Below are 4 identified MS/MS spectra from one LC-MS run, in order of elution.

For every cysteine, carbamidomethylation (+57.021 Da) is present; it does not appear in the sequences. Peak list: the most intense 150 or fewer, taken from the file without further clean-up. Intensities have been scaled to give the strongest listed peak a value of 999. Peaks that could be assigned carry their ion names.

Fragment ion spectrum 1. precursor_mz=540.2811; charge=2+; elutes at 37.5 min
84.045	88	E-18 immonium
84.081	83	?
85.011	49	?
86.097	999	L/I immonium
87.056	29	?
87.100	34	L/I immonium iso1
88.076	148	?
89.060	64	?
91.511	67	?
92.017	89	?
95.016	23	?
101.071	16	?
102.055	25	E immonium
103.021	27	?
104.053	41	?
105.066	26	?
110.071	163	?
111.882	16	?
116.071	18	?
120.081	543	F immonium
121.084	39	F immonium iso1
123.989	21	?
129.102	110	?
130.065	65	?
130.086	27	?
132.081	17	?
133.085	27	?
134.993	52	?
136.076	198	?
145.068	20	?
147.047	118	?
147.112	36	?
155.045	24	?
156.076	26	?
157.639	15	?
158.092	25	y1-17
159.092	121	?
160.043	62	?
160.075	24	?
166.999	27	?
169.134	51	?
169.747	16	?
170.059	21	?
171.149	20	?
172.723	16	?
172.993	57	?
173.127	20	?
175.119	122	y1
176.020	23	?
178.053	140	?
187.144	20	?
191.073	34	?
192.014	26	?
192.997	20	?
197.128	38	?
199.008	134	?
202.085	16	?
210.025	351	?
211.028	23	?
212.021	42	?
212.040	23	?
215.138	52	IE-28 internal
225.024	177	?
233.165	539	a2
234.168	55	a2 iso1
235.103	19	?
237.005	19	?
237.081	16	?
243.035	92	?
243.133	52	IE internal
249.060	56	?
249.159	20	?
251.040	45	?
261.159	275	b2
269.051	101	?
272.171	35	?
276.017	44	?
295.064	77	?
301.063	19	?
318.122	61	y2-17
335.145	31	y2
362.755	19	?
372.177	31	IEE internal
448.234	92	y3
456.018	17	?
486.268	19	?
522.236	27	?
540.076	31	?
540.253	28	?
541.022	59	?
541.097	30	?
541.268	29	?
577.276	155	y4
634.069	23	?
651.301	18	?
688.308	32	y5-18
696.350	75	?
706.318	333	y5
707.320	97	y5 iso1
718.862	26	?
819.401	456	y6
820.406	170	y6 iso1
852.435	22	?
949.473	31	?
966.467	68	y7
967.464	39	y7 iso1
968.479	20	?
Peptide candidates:
1. LFIEEICR - near certain
Calculated monoisotopic mass: 1078.5481 Da
Precursor mass error: -0.4 ppm
Intensity explained: 52%

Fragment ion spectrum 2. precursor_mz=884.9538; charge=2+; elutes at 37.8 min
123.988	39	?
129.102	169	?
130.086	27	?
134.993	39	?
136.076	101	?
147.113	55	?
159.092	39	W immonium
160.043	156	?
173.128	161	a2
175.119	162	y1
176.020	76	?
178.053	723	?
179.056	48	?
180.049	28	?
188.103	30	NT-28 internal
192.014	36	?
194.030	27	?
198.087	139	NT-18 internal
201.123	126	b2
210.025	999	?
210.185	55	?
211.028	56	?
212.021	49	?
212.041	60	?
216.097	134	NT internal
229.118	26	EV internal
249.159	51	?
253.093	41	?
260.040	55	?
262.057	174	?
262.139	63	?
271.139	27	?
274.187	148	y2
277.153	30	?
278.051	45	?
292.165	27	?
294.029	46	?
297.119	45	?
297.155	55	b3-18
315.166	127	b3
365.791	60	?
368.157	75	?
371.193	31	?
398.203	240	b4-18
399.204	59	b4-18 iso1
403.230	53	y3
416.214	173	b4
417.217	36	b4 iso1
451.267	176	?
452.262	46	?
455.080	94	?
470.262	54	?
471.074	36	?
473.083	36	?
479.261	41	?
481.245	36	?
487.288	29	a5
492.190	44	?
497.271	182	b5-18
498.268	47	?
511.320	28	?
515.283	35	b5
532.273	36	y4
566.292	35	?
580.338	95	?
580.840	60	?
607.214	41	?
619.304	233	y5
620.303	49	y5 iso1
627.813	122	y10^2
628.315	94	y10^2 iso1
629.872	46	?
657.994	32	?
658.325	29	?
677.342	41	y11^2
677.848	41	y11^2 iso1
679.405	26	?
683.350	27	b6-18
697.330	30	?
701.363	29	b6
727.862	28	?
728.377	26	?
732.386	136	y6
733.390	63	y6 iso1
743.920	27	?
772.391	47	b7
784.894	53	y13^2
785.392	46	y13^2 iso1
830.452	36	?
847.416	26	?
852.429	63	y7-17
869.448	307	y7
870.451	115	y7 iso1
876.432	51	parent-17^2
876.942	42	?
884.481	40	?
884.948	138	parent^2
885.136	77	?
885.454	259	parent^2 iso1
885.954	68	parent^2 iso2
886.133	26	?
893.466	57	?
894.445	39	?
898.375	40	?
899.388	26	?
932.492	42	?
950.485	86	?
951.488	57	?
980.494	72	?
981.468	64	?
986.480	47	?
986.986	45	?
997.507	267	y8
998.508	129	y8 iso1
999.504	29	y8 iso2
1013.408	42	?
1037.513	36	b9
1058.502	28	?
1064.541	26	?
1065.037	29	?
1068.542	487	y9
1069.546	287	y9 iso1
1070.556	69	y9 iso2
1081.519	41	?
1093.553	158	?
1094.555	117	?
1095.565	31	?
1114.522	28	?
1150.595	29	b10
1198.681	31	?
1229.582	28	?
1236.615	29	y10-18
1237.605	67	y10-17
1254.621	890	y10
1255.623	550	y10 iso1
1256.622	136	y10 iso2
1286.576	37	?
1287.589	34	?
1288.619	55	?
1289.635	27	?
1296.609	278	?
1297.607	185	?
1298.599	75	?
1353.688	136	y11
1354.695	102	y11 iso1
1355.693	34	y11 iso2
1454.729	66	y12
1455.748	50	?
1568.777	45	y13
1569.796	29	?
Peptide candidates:
1. SLNTVWAQHLSEEVR - near certain
Calculated monoisotopic mass: 1767.8904 Da
Precursor mass error: +1.5 ppm
Intensity explained: 52%

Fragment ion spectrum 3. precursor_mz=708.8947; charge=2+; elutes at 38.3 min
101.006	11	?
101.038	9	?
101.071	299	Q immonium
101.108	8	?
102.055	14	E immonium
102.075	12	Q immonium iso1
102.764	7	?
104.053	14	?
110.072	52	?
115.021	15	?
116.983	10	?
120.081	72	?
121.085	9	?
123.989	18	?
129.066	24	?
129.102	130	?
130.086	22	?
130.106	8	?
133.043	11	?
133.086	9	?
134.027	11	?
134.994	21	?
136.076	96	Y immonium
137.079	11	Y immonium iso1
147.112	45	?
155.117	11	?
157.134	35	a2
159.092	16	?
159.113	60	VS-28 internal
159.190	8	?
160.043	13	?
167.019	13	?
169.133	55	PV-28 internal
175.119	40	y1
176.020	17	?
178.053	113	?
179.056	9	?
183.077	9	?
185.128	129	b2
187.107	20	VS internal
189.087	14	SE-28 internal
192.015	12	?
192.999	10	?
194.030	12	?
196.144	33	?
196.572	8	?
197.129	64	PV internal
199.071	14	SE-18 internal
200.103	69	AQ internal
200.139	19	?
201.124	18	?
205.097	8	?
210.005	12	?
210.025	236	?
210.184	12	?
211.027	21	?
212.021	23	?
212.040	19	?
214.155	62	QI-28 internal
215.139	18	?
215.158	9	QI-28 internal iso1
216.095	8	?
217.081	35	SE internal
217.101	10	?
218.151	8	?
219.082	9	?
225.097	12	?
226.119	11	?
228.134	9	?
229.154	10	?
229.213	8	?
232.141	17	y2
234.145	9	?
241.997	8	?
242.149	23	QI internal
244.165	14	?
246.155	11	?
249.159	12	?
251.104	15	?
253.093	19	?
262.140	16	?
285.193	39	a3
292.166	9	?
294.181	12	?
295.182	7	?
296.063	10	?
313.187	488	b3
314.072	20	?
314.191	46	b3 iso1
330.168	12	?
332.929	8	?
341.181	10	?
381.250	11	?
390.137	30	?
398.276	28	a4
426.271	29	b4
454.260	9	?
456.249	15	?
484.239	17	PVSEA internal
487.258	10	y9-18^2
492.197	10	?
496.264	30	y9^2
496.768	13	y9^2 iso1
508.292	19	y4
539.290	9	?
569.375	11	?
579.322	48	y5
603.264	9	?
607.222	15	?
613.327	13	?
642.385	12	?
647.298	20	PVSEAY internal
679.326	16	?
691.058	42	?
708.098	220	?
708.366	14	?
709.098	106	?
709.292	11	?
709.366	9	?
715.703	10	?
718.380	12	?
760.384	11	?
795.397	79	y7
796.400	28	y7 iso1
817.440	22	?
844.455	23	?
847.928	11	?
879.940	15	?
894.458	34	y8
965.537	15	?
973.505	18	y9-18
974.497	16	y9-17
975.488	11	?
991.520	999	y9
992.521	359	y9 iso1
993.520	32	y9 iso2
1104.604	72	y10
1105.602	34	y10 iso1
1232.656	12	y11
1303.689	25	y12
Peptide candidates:
1. IAQIPVSEAYLGR - near certain
Calculated monoisotopic mass: 1415.7773 Da
Precursor mass error: -1.7 ppm
Intensity explained: 62%
Species: Arabidopsis thaliana

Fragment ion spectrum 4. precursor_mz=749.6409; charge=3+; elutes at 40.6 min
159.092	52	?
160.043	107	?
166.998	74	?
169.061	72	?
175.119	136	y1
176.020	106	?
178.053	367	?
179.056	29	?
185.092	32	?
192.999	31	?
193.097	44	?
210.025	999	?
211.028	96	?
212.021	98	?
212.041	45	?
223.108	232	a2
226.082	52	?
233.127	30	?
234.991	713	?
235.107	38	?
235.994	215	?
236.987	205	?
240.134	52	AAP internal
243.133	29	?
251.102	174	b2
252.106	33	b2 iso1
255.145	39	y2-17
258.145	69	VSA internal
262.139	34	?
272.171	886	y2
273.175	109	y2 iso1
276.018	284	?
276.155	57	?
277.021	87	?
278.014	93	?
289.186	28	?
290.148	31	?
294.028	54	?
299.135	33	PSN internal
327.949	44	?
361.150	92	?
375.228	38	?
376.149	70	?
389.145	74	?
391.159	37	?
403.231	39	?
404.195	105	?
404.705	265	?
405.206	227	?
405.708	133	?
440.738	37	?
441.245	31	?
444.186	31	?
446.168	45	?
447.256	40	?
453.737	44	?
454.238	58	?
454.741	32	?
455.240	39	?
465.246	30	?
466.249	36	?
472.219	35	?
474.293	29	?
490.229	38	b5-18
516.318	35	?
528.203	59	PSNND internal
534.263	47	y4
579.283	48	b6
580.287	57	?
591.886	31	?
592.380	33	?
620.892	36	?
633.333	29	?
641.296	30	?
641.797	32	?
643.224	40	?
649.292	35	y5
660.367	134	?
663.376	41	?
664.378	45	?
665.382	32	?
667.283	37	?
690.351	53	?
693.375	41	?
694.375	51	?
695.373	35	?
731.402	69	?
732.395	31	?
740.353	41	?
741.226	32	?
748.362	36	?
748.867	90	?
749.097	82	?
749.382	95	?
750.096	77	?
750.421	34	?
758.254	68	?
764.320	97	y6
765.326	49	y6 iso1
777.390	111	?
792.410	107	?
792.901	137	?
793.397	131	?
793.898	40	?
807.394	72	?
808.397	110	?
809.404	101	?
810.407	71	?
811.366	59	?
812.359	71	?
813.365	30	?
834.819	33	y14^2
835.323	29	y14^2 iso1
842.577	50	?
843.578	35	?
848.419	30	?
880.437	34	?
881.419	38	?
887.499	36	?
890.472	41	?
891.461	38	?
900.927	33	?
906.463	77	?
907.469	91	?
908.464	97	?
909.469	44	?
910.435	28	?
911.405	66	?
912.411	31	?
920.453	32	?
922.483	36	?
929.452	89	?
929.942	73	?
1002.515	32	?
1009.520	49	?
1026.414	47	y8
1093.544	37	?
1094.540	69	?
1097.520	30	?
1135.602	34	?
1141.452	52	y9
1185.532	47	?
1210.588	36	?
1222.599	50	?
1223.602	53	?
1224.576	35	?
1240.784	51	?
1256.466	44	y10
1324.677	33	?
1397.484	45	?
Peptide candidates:
1. SYVSAAPSNNDDDFDDFDPR - near certain
Calculated monoisotopic mass: 2245.9036 Da
Precursor mass error: -1.2 ppm
Intensity explained: 19%

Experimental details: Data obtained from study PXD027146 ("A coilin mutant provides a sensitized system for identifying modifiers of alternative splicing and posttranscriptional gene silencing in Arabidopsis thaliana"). The sample was prepared from Arabidopsis thaliana. Sample details: strain: Col-0; material: seedlings; time: 2 weeks old. The protein sample was treated with trypsin for digestion. Fragmentation was carried out by HCD, with Q Exactive as the instrument.